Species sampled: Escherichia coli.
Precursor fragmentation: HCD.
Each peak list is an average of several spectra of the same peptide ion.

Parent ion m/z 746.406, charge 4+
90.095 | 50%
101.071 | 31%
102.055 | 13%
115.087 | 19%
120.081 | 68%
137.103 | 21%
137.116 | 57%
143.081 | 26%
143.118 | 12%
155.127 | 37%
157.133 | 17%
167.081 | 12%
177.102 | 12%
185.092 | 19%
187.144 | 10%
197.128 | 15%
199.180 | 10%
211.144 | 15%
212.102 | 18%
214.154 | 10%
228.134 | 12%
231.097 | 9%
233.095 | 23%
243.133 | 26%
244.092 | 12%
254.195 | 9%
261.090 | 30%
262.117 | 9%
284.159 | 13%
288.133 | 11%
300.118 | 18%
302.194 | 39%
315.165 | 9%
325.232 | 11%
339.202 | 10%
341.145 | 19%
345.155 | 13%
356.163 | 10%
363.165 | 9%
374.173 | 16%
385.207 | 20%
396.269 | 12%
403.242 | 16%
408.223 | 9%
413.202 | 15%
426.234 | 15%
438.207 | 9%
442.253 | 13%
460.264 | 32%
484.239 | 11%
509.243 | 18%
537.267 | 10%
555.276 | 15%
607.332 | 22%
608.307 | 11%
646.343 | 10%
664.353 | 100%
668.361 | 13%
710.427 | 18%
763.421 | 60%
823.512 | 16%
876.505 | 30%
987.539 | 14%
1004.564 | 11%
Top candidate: AALESTLAAITESLK[Label:13C(6)15N(2)]EGDAVQLVGFGTFK[Label:13C(6)15N(2)]
Assignment confidence: high, 90%
Modified residues: a heavy SILAC label on K15 and a heavy SILAC label on K29
Formula: C121[13C]12H216N28[15N]4O44
Calculated monoisotopic mass: 2981.5932 Da
Share of listed intensity explained: 57%
Bond coverage: 11 of 28
Organism: Escherichia coli
Order not fixed by the main ion series: L3-E4, S5-V20
Annotated peaks: y1 = 155.127; y2 = 302.194; y3 = 403.242; y4 = 460.264; y5 = 607.332; y6 = 664.353; y7 = 763.421; y8 = 876.505; y9 = 1004.564; b2 = 143.081; b4 = 385.207; y1-H2O = 137.116; y4-H2O = 442.253; y6-H2O = 646.343; y9-NH3 = 987.539; b6-H2O = 555.276; b7-H2O = 668.361; a2 = 115.087; VQ internal = 228.134; TE internal = 231.097; LE internal = 243.133; GDA internal = 244.092; GFG internal = 262.117; GFGT internal = 363.165; K[Label:13C(6)15N(2)]EGD internal = 438.207; immonium Q = 101.071; immonium E = 102.055; immonium F = 120.081